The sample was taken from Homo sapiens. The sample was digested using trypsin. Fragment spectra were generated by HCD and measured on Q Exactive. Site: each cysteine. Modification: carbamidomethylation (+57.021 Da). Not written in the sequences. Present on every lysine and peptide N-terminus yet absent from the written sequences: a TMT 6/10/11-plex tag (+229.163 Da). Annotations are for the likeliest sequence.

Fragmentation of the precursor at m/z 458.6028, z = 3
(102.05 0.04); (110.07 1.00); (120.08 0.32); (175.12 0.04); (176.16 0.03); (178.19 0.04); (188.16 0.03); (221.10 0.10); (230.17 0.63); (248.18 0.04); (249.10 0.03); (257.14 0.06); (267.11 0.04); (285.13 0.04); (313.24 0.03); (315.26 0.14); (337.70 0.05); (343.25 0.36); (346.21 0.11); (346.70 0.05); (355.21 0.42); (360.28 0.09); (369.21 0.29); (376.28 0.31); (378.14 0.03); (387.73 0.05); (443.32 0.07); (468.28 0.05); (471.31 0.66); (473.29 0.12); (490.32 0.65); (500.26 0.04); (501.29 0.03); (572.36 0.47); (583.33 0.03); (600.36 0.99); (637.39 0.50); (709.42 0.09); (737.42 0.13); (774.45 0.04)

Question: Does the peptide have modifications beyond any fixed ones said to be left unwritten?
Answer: Modifications to report: none.

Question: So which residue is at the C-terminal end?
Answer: K, lysine.

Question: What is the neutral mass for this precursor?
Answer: By the relation M = (m/z − 1.00728) × 3, M is 1372.787 Da.

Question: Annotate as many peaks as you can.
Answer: immonium E at 102.05; immonium H at 110.07; immonium F at 120.08; cleaved tag at 230.17; EH-H2O internal at 249.10; HF-CO internal at 257.14; EH internal at 267.11; HF internal at 285.13; a1 at 315.26; b1 at 343.25; b4(2+) at 369.21; y1 at 376.28; y4(2+) at 387.73; a2 at 443.32; b2 at 471.31; y2-NH3 at 473.29; y2 at 490.32; a3 at 572.36; b3-NH3 at 583.33; b3 at 600.36; y3 at 637.39; a4 at 709.42; b4 at 737.42; y4 at 774.45

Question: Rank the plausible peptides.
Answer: IQEHFNK
Estimated probability: 0.99

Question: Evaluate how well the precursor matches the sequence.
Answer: theoretical_mz=458.6029; error=-0.2 ppm.

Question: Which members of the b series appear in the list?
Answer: b1, b2, b3 and b4.

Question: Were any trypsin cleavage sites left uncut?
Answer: Zero.

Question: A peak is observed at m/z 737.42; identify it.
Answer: m/z: 737.42 | Ion: b4 | Description: the first 4 residues (IQEH), charge 1+